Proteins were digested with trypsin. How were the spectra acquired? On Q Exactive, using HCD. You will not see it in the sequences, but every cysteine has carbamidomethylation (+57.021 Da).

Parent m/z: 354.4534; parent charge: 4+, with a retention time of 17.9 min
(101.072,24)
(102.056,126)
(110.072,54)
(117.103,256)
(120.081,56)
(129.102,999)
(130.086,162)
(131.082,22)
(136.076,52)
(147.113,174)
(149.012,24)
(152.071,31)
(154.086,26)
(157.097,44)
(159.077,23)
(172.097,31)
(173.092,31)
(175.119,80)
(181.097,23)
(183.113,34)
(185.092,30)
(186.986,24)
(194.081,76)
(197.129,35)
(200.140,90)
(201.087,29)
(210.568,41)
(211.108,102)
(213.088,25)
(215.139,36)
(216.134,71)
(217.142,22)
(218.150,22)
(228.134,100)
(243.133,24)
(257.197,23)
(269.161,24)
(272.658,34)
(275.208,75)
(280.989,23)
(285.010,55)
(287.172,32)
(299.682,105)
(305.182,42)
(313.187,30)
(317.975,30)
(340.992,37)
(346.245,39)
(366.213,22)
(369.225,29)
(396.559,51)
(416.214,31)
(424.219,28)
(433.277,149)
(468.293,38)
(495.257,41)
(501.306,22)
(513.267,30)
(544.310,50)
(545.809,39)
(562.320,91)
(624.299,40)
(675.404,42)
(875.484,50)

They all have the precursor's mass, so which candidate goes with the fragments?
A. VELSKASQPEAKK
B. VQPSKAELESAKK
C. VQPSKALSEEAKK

Chosen: B (VQPSKAELESAKK).

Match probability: 0.99
Fragment annotation: Imm-Q 101.072 | Imm-E 102.056 | y1-H2O+ 129.102 | y1-NH3+ 130.086 | y1+ 147.113 | a2+ 200.140 | b2-NH3+ 211.108 | y4++ 217.142 | b2+ 228.134 | y2-H2O+ 257.197 | internal SKA-H2O 269.161 | y5-H2O++ 272.658 | y2+ 275.208 | internal SKA 287.172 | internal PSK 313.187 | y3+ 346.245 | y11+++ 396.559 | internal SKAE 416.214 | y4+ 433.277 | internal PSKAE 513.267 | y5-H2O+ 544.310 | y10++ 545.809 | y5+ 562.320 | y6+ 675.404 | y8+ 875.484